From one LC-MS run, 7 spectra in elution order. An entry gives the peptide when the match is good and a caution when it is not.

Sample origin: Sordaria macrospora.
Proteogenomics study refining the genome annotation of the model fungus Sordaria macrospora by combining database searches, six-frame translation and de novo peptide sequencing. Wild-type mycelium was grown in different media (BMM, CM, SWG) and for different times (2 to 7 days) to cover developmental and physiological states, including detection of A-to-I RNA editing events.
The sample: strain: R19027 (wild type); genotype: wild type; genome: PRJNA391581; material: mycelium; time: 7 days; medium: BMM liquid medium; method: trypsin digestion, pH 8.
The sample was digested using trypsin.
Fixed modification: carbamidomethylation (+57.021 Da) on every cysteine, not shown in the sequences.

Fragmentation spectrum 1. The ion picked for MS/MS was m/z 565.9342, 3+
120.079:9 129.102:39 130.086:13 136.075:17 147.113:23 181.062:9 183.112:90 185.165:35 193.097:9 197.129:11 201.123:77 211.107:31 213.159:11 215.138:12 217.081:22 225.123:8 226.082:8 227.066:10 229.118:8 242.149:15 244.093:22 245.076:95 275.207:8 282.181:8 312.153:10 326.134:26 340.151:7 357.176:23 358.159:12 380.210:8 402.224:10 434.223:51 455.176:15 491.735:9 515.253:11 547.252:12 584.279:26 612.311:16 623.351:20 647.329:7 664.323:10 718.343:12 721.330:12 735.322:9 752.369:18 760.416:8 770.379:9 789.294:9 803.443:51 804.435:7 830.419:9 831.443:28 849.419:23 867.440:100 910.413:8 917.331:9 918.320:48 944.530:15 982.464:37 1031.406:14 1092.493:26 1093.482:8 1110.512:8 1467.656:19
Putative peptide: EVDEIQDPM[Oxidation]GTW[Trp->Kynurenin]KK
Match confidence: 0.85
Other contenders: none of these [0.15]
Modifications: oxidation on M9 and oxidation to kynurenine on W12; Formula: C72H114N18O27S; Species: Sordaria macrospora
Fragment annotation: 129.102 -> y(1)-H2O+, 130.086 -> y(1)-NH3+, 147.113 -> y(1)+, 201.123 -> a(2)+, 211.107 -> b(2)-H2O+, 217.081 -> int DE-CO, 227.066 -> int DE-H2O, 229.118 -> b(2)+, 242.149 -> int IQ, 244.093 -> int QD, 245.076 -> int DE, 275.207 -> y(2)+, 326.134 -> b(3)-H2O+, 340.151 -> int DEI-H2O, 357.176 -> int IQD, 358.159 -> int DEI, 402.224 -> y(7)-CH4SO++, 434.223 -> y(7)++, 455.176 -> b(4)-H2O+, 491.735 -> y(8)++, 547.252 -> y(9)-NH3++, 612.311 -> y(10)++, 623.351 -> y(5)+, 721.330 -> int PM[Oxidation]GTW[Trp->Kynurenin]K, 752.369 -> y(6)-H2O+, 770.379 -> y(6)+, 803.443 -> y(7)-CH4SO+, 849.419 -> y(7)-H2O+, 867.440 -> y(7)+, 982.464 -> y(8)+, 1093.482 -> y(9)-NH3+, 1110.512 -> y(9)+, 1467.656 -> y(12)+

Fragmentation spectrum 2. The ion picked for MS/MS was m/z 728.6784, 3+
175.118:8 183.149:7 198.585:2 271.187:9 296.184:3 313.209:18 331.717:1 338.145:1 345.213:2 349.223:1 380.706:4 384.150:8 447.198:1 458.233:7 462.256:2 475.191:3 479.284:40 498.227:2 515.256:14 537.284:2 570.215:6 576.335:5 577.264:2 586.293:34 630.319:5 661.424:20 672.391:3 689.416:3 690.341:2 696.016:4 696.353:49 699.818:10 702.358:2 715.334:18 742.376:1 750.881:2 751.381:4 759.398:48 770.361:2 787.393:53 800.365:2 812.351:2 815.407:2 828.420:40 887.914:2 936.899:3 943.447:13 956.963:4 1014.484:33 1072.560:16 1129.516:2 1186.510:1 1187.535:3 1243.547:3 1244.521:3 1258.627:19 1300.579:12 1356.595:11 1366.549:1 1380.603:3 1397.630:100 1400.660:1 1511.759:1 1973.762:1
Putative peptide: RRPS[Phospho]PIPGGGDADLEAGPGER
Match confidence: 0.50
Other contenders: none of these [0.50]
Fragment annotation: 175.118 -> y(1)+, 296.184 -> b(2)-NH3+, 313.209 -> b(2)+, 345.213 -> b(6)-H3PO4++, 384.150 -> int PGGGD, 458.233 -> y(4)+, 475.191 -> int PS[Phospho]PI, 479.284 -> b(4)-H3PO4+, 498.227 -> y(5)-NH3+, 515.256 -> y(5)+, 576.335 -> b(5)-H3PO4+, 577.264 -> b(4)+, 586.293 -> y(6)+, 689.416 -> b(6)-H3PO4+, 696.016 -> prec-H3PO4+++, 715.334 -> y(7)+, 750.881 -> b(15)-H3PO4++, 759.398 -> a(6)+, 770.361 -> b(6)-NH3+, 787.393 -> b(6)+, 828.420 -> y(8)+, 943.447 -> y(9)+, 1014.484 -> y(10)+, 1072.560 -> b(11)-H3PO4+, 1129.516 -> y(11)+, 1243.547 -> y(13)+, 1258.627 -> b(13)-H3PO4+, 1300.579 -> y(14)+, 1356.595 -> b(13)+, 1380.603 -> y(15)-NH3+, 1397.630 -> y(15)+

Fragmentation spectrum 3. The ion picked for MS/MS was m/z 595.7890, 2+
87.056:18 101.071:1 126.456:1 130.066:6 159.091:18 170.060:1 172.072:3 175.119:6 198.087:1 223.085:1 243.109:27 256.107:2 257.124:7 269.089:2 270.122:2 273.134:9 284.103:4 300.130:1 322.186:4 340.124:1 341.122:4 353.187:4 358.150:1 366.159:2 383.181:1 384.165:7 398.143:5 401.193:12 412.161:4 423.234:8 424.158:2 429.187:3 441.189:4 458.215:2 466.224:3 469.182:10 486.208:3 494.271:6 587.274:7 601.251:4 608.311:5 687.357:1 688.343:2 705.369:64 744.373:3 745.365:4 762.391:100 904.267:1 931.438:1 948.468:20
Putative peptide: AGNWGPNATFR
Match confidence: 0.99
Modifications: none; Formula: C53H75N17O15; Species: Sordaria macrospora; Specificity: one end was not made by the enzyme
Fragment annotation: 87.056 -> imm N, 101.071 -> a(2)+, 159.091 -> imm W, 172.072 -> int GN, 175.119 -> y(1)+, 243.109 -> b(3)+, 322.186 -> y(2)+, 353.187 -> y(6)++, 358.150 -> int GNW, 401.193 -> a(4)+, 412.161 -> b(4)-NH3+, 423.234 -> y(3)+, 429.187 -> b(4)+, 458.215 -> a(5)+, 466.224 -> y(8)-NH3++, 469.182 -> b(5)-NH3+, 486.208 -> b(5)+, 494.271 -> y(4)+, 587.274 -> prec-NH3++, 608.311 -> y(5)+, 687.357 -> y(6)-H2O+, 688.343 -> y(6)-NH3+, 705.369 -> y(6)+, 744.373 -> y(7)-H2O+, 745.365 -> y(7)-NH3+, 762.391 -> y(7)+, 931.438 -> y(8)-NH3+, 948.468 -> y(8)+

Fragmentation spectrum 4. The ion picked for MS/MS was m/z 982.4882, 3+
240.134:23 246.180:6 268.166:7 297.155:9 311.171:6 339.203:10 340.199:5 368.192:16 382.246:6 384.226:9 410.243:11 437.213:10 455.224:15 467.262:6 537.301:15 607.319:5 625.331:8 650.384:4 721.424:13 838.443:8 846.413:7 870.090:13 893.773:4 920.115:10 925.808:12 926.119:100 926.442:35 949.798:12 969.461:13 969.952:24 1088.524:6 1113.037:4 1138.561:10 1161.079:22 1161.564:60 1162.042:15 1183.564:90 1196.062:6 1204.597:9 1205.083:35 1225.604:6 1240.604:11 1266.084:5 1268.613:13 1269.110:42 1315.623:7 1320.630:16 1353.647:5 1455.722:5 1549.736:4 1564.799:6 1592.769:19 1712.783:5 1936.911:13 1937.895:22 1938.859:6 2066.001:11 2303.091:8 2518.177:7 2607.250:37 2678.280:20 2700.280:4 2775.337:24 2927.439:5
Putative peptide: VAPAAGASPSAKPQYTQHPM[Dioxidation]SDAIGSFVK
Match confidence: 0.85
Other contenders: none of these [0.15]
Modifications: dioxidation on M20; Formula: C129H201N35O42S; Species: Sordaria macrospora
Fragment annotation: 240.134 -> int APA, 246.180 -> y(2)+, 268.166 -> b(3)+, 297.155 -> int PAAG, 311.171 -> int APAA, 339.203 -> b(4)+, 368.192 -> int PAAGA, 382.246 -> a(5)+, 384.226 -> int PSAK, 410.243 -> b(5)+, 455.224 -> int PAAGAS, 467.262 -> b(6)+, 537.301 -> y(5)+, 607.319 -> b(8)-H2O+, 625.331 -> b(8)+, 650.384 -> y(6)+, 721.424 -> y(7)+, 969.461 -> y(17)++, 1113.037 -> b(22)++, 1161.079 -> y(21)++, 1183.564 -> y(11)+, 1196.062 -> b(24)-H2O++, 1204.597 -> y(22)++, 1205.083 -> b(24)++, 1268.613 -> y(24)++, 1320.630 -> y(12)+, 1549.736 -> y(14)+, 1712.783 -> y(15)+, 1937.895 -> y(17)+, 2066.001 -> y(18)+, 2303.091 -> y(21)-H2O+, 2518.177 -> y(24)-H2O+, 2607.250 -> y(25)+, 2678.280 -> y(26)+, 2700.280 -> b(27)+, 2775.337 -> y(27)+

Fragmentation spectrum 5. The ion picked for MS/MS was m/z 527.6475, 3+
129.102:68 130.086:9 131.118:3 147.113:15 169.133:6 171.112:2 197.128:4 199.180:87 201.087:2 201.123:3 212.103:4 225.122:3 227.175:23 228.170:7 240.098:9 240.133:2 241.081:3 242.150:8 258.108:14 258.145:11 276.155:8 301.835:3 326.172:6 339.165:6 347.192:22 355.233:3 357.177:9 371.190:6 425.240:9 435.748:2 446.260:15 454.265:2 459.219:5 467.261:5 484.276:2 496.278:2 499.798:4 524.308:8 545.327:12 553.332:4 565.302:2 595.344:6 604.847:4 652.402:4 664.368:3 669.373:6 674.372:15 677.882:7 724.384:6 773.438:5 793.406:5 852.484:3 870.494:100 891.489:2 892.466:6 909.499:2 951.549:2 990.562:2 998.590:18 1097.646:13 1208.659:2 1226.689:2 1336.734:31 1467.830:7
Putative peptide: LLQEVKPVEVVAEK
Match confidence: 0.99
Modifications: none; Formula: C72H125N17O22; Species: Sordaria macrospora; Specificity: one end was not made by the enzyme
Fragment annotation: 129.102 -> y(1)-H2O+, 130.086 -> y(1)-NH3+, 147.113 -> y(1)+, 169.133 -> int PV-CO, 171.112 -> int VA, 197.128 -> int PV, 199.180 -> a(2)+, 201.087 -> int AE, 227.175 -> b(2)+, 228.170 -> int VK, 240.098 -> int QE-H2O, 242.150 -> int LQ, 258.108 -> int QE, 258.145 -> y(2)-H2O+, 276.155 -> y(2)+, 326.172 -> int PVE, 339.165 -> int QEV-H2O, 347.192 -> y(3)+, 355.233 -> b(3)+, 357.177 -> int QEV, 371.190 -> int LQE, 425.240 -> int PVEV, 435.748 -> y(8)++, 446.260 -> y(4)+, 454.265 -> int EVKP, 484.276 -> b(4)+, 499.798 -> y(9)++, 524.308 -> int PVEVV, 545.327 -> y(5)+, 595.344 -> int PVEVVA, 604.847 -> y(11)-H2O++, 669.373 -> y(12)-NH3++, 674.372 -> y(6)+, 677.882 -> y(12)++, 773.438 -> y(7)+, 852.484 -> y(8)-H2O+, 870.494 -> y(8)+, 998.590 -> y(9)+, 1097.646 -> y(10)+, 1226.689 -> y(11)+, 1336.734 -> y(12)-H2O+, 1467.830 -> y(13)+

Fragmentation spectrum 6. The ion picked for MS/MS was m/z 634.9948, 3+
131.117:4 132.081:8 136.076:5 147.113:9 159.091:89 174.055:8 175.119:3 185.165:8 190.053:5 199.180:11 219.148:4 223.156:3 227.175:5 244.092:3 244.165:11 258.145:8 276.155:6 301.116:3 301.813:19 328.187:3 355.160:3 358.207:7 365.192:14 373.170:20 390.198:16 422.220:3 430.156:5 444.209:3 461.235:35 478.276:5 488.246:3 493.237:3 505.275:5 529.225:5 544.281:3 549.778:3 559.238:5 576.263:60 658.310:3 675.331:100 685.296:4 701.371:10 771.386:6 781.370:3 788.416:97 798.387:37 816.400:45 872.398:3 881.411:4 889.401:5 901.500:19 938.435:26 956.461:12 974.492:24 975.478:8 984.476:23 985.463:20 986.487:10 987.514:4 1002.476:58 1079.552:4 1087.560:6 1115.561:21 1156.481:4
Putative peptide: LNHIN[Ammonia-loss]GPSWLIVDANEK
Match confidence: 0.70
Other contenders: none of these [0.30]
Fragment annotation: 147.113 -> y(1)+, 159.091 -> imm W, 199.180 -> int LI-CO, 227.175 -> int LI, 244.092 -> int NE, 258.145 -> y(2)-H2O+, 276.155 -> y(2)+, 301.116 -> int DAN, 328.187 -> int IVD, 365.192 -> b(3)+, 373.170 -> y(3)-NH3+, 390.198 -> y(3)+, 430.156 -> int DANE, 444.209 -> y(4)-NH3+, 461.235 -> y(4)+, 478.276 -> b(4)+, 549.778 -> b(10)-NH3++, 559.238 -> y(5)-NH3+, 576.263 -> y(5)+, 658.310 -> y(6)-NH3+, 675.331 -> y(6)+, 771.386 -> y(7)-NH3+, 788.416 -> y(7)+, 798.387 -> b(8)-H2O+, 816.400 -> b(8)+, 901.500 -> y(8)+, 984.476 -> b(9)-H2O+, 985.463 -> b(9)-NH3+, 1002.476 -> b(9)+, 1115.561 -> b(10)+

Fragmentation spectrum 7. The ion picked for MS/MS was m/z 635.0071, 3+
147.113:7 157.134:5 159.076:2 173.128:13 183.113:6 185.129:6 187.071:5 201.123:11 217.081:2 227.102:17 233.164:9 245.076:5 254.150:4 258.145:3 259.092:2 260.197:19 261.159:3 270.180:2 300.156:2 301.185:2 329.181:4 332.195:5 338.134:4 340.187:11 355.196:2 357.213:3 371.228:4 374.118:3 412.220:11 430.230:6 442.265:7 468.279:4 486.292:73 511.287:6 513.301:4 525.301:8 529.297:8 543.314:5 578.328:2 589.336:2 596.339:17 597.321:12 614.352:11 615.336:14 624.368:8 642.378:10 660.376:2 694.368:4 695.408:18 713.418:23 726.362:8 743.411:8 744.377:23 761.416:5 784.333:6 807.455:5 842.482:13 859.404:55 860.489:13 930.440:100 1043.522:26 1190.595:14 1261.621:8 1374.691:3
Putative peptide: VTATGVLAFLADEEPELK
Match confidence: 0.99
Modifications: none; Formula: C86H139N19O29; Species: Sordaria macrospora; Specificity: one end was not made by the enzyme
Fragment annotation: 147.113 -> y(1)+, 157.134 -> int LA-CO, 159.076 -> int TG, 173.128 -> a(2)+, 183.113 -> b(2)-H2O+, 185.129 -> int LA, 187.071 -> int AD, 201.123 -> b(2)+, 217.081 -> int DE-CO, 227.102 -> int EP, 233.164 -> int FL-CO, 245.076 -> int DE, 254.150 -> b(3)-H2O+, 258.145 -> int TGV, 259.092 -> int EE, 260.197 -> y(2)+, 261.159 -> int FL, 270.180 -> int GVL, 300.156 -> int LAD, 329.181 -> int ATGV, 332.195 -> int LAF, 340.187 -> int PEL, 355.196 -> b(4)-H2O+, 371.228 -> y(3)-H2O+, 374.118 -> int DEE, 412.220 -> b(5)-H2O+, 430.230 -> b(5)+, 468.279 -> y(4)-H2O+, 486.292 -> y(4)+, 511.287 -> b(6)-H2O+, 529.297 -> b(6)+, 597.321 -> y(5)-H2O+, 615.336 -> y(5)+, 624.368 -> b(7)-H2O+, 642.378 -> b(7)+, 695.408 -> b(8)-H2O+, 713.418 -> b(8)+, 726.362 -> y(6)-H2O+, 744.377 -> y(6)+, 842.482 -> b(9)-H2O+, 859.404 -> y(7)+, 860.489 -> b(9)+, 930.440 -> y(8)+, 1043.522 -> y(9)+, 1190.595 -> y(10)+, 1261.621 -> y(11)+